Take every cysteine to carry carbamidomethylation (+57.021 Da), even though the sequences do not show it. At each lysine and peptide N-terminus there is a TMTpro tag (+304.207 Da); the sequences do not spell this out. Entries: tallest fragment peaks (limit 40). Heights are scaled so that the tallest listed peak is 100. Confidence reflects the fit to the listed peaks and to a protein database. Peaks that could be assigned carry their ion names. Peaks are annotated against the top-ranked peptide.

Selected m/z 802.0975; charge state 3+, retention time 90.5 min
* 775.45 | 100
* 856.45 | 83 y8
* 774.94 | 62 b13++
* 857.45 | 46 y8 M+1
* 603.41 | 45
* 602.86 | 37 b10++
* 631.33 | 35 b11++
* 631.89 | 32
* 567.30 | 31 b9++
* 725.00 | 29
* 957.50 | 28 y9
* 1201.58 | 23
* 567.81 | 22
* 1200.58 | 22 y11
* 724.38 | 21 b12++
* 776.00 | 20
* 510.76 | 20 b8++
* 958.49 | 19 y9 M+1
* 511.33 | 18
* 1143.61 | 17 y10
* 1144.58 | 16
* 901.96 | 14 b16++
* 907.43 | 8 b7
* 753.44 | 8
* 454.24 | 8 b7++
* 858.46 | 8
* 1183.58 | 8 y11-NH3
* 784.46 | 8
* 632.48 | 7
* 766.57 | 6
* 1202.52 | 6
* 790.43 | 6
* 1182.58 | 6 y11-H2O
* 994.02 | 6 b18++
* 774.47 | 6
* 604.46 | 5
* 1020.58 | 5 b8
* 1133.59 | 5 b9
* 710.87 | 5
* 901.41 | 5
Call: STANTAGLLAGWTPGVALDER (0.90)
Modified residues: only the fixed ones; Precursor error: -0.5 ppm; Explained intensity: 56%; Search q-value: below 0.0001; Source protein: Phosphatase (KY5_1499c, A0A291Q4U6); Location: 12-32; Organism: Streptomyces formicae; Order not fixed by the main ion series: S1-G7, P14-V16, A17-L18, D19-R21

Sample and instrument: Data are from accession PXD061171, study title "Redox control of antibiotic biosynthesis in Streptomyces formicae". Material from Streptomyces formicae was analysed. Recorded for this sample: material: whole-cell biomass; medium: SFM agar; time: 5 days growth. The digesting enzyme was trypsin. Fragmentation was carried out by CID, with Orbitrap Eclipse as the instrument. The fragment scans are low resolution (about ±0.5 m/z).